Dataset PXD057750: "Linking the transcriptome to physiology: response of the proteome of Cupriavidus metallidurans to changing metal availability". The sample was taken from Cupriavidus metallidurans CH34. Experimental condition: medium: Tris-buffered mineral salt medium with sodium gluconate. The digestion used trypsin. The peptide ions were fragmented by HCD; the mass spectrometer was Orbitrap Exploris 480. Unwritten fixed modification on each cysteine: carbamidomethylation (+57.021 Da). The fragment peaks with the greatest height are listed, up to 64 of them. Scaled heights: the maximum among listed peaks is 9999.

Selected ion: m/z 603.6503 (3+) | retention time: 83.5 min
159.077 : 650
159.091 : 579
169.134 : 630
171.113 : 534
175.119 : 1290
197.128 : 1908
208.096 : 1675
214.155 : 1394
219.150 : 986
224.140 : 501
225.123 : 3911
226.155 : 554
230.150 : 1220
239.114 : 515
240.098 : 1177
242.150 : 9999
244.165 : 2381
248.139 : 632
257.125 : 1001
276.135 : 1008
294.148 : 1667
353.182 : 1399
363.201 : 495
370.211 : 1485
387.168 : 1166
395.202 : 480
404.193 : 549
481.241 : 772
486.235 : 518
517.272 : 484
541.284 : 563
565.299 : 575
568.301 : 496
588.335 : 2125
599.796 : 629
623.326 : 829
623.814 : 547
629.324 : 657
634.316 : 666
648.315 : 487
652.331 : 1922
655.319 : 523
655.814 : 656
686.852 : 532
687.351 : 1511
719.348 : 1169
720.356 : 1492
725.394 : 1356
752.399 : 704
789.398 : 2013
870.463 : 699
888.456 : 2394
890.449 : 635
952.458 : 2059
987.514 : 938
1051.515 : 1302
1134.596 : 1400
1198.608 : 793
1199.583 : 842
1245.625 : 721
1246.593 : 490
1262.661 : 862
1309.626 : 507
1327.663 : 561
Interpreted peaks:
294.148  y2
565.299  y5
652.331  y6
789.398  y7
395.202  y7 2+
952.458  y8
1051.515  y9
1198.608  y10
599.796  y10 2+
242.150  b2
230.150  y2-CH4SO
276.135  y2-H2O
588.335  y6-CH4SO
634.316  y6-H2O
725.394  y7-CH4SO
363.201  y7-CH4SO 2+
888.456  y8-CH4SO
1134.596  y10-CH4SO
1309.626  y11-NH3
655.319  y11-NH3 2+
719.348  y12-NH3 2+
224.140  b2-H2O
225.123  b2-NH3
214.155  a2
159.077  internal GT
257.125  internal QQ
370.211  internal QLQ
404.193  internal QQF
Best hit: LQLQQFVYHSGTLM[Oxidation]K, 99%
Modifications: oxidation on M14 | Explained intensity: 58% | Backbone bonds with an ion: 8 of 14 | Source protein: Fused malic enzyme oxidoreductase phosphotransacetylase (maeB1, Q1LIV8) | Position in protein: 520-534 | Organism: Cupriavidus metallidurans | Measured neutral mass: 1807.929 Da | Residues whose order the peaks leave open: L1-Q2, L3-Q5, G11-L13, M14-K15